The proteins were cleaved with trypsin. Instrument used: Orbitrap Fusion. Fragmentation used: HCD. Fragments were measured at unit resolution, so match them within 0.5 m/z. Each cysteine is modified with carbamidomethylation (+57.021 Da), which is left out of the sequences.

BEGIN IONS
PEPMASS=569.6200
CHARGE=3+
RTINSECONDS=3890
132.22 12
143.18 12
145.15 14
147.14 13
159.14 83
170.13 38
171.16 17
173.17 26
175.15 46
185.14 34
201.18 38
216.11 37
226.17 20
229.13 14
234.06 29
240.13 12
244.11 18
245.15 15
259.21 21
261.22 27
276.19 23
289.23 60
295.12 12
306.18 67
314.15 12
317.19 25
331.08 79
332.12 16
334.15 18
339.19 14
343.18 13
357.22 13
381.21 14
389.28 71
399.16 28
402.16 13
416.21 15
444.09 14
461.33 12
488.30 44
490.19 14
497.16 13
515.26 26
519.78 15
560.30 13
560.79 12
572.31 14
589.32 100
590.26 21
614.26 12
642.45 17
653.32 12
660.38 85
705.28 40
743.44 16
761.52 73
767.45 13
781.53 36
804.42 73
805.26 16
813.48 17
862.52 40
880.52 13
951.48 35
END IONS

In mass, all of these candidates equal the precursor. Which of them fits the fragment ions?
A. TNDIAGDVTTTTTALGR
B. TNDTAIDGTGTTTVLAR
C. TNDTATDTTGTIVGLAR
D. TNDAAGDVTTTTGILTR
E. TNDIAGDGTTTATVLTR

(E)

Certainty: firm, 99%
Assigned peaks:
mz,ion
175.15,y(1)
216.11,b(2)
276.19,y(2)
314.15,b(3)-NH3
331.08,b(3)
381.21,y(7)++
389.28,y(3)
416.21,a(4)
488.30,y(4)
515.26,b(5)
572.31,b(6)
589.32,y(5)
590.26,y(5) M+1
642.45,y(6)-H2O
660.38,y(6)
743.44,y(7)-H2O
761.52,y(7)
862.52,y(8)